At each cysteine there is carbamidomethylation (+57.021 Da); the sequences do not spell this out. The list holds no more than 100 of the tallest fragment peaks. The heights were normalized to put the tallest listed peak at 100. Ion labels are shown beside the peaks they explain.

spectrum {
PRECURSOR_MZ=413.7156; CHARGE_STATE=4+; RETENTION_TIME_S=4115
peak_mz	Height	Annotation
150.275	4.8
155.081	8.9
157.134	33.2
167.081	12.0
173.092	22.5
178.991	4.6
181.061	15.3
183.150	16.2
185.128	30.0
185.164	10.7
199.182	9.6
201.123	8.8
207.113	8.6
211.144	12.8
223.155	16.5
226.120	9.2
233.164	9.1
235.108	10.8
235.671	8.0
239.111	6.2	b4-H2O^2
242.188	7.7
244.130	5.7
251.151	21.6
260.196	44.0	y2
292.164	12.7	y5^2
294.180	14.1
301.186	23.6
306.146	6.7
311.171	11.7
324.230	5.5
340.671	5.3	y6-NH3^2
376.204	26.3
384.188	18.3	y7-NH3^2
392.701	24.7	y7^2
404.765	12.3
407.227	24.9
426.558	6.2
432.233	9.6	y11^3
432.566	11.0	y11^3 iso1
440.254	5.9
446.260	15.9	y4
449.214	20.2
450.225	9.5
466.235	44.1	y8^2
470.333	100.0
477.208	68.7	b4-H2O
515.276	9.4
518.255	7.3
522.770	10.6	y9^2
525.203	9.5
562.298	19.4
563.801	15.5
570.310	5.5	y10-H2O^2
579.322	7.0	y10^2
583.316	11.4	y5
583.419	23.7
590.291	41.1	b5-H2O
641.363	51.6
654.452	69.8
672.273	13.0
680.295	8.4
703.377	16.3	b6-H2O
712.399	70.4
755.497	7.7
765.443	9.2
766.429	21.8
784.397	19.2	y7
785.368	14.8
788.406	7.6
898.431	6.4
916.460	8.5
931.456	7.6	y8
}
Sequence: EDLHILFSNHGEIK 99%
Mass error: -2.0 ppm | Matched intensity: 29% | Taxon: Cricetulus griseus | Residues whose order the peaks leave open: E1-L3, S8-N9, G11-E12, I13-K14
Apparently also in the isolation window: ATALPLLK/2 at m/z 413.77, with b2 173.092, b3 244.130, y4 470.333, y5 583.419, y6 654.452, y7 755.497

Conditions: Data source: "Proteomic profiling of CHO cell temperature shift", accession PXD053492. This one is from Cricetulus griseus. enzyme=trypsin. Instrument = Orbitrap Eclipse; fragmentation = HCD.